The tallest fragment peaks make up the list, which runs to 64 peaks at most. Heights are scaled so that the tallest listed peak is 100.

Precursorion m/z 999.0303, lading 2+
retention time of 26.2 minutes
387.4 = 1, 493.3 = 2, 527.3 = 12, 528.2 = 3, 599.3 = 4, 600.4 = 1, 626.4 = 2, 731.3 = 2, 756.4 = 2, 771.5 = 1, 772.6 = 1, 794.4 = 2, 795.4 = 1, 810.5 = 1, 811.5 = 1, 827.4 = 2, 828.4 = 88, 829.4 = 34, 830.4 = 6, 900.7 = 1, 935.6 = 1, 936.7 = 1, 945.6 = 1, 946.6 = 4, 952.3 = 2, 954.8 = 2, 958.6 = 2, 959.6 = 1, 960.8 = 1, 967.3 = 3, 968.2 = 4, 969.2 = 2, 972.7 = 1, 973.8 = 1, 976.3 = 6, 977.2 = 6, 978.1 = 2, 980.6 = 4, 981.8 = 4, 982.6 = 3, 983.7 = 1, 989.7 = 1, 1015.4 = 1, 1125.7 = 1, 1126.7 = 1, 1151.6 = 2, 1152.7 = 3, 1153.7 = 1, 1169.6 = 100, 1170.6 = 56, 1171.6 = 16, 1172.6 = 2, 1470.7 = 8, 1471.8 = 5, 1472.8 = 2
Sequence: (cam)-RVVDVSDPGGPVTAAVSTGR
Conf.: very weak, 35%
Fragment annotation: b4 at 527.3; b4 iso1 at 528.2; b7 at 828.4; b7 iso1 at 829.4; y10 at 958.6; y10 iso1 at 959.6; y13-H2O at 1151.6; y13-NH3 at 1152.7; y13-NH3 iso1 at 1153.7; y13 at 1169.6; y13 iso1 at 1170.6; y16 at 1470.7; y16 iso1 at 1471.8

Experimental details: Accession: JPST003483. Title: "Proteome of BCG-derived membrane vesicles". The sample is from Mycobacterium tuberculosis variant bovis BCG. Sample details: strain: BCG; material: membrane vesicles; extract: SDS-PAGE in-gel tryptic digest. Protease for the digest: trypsin. Instrument of acquisition: LTQ Orbitrap Velos Pro. Fragment masses are of low resolution, good to about 0.5 m/z.